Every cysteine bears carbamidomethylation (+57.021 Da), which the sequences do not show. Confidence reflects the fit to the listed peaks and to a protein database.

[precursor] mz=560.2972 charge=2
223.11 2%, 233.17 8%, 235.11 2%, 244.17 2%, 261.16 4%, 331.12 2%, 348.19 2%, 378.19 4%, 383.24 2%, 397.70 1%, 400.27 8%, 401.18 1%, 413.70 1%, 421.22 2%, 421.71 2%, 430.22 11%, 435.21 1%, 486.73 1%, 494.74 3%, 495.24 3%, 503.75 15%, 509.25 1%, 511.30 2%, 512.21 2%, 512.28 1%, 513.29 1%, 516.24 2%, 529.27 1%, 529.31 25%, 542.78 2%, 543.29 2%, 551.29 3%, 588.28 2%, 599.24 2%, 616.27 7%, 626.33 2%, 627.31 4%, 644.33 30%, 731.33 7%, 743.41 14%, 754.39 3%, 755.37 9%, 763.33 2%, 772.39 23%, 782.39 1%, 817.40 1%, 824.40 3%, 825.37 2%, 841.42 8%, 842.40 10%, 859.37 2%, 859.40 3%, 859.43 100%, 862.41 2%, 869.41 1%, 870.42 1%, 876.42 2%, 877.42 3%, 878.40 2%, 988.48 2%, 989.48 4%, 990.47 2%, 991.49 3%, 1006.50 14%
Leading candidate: LFSQDERPK
Certainty: medium, 70%
Other possibilities: IFSQDERPK - very low, 30%
These differ only by I and L, which have the same mass.
Observed mass: 1118.580 Da
Matched peaks (first sequence): 233.17 = a2, 235.11 = int FS, 244.17 = y2, 261.16 = b2, 331.12 = int SQD, 348.19 = b3, 378.19 = y6-NH3^2, 383.24 = y3-NH3, 400.27 = y3, 401.18 = int DER, 421.22 = y7-H2O^2, 430.22 = y7^2, 494.74 = y8-H2O^2, 495.24 = y8-H2O^2 13C, 503.75 = y8^2, 512.28 = y4-NH3, 529.31 = y4, 551.29 = parent-H2O^2, 626.33 = y5-H2O, 627.31 = y5-NH3, 644.33 = y5, 754.39 = y6-H2O, 755.37 = y6-NH3, 772.39 = y6, 841.42 = y7-H2O, 842.40 = y7-NH3, 859.40 = b7-NH3, 859.43 = y7, 876.42 = b7, 988.48 = y8-H2O, 1006.50 = y8

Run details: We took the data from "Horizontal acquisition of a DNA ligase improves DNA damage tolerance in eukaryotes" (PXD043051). The analysed material came from Adineta vaga. Conditions of this sample: material: whole animal soluble protein extract. Digestion was done with trypsin. Instrument used: timsTOF Pro.